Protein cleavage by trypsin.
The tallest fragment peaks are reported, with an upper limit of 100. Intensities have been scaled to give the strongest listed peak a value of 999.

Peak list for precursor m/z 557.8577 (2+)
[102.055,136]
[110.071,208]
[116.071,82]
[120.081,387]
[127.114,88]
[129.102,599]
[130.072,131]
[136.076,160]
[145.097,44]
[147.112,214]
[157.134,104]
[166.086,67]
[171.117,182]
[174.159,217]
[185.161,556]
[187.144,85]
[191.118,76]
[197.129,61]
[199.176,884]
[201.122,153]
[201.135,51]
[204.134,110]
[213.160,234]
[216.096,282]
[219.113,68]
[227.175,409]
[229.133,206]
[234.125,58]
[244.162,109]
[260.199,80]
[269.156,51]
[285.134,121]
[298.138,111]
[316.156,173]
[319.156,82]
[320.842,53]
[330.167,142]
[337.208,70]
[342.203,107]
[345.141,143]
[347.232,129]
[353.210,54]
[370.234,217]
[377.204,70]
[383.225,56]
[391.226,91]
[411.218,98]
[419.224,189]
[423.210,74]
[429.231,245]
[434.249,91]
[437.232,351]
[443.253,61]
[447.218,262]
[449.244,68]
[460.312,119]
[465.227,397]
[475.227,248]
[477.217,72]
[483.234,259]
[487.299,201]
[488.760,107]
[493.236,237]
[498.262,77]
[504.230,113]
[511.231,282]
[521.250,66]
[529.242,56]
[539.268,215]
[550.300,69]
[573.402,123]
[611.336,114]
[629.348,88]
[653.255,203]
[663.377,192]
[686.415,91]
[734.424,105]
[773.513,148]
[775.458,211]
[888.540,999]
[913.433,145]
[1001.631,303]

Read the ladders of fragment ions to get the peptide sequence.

At charge 2+, a precursor m/z of 557.8577 gives a neutral mass of 1113.701 Da.

Start at 19.018 (water plus a proton) and follow the y series from the C-terminus:
y1 147.112: +128.094 = K
y2 260.199: +113.087 = L/I
y3 347.232: +87.033 = S
y4 460.312: +113.080 = L/I
y5 573.402: +113.090 = L/I
y7 773.513: +200.111 = a gap that may be L/I + S, or T + V (this step gives no order)
y8 888.540: +115.027 = D
y9 1001.631: +113.091 = L/I
The whole peptide (MH+) lies 113.08 above the last y ion, matching L/I

For the b series, read from the N-terminus and start from a proton (1.007):
b2 227.175: +226.168 = a mass that would fit L/I + L/I
b3 342.203: +115.028 = D
b4 443.253: +101.050 = T

b 443.253 plus y 573.402 differs from the neutral mass plus two protons by 99.06 = V

The matching peptide is ILDTVLLSLK; 1113.701 Da is its calculated mass. The steps do not tell L from I, so the letters chosen there are not shown by the ladders.

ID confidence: 99%
Peak annotations: y1 (147.112), y2 (260.199), y3 (347.232), y4 (460.312), y5 (573.402), y7 (773.513), y8 (888.540), y9 (1001.631), b2 (227.175), b3 (342.203), b4 (443.253), y1-H2O (129.102)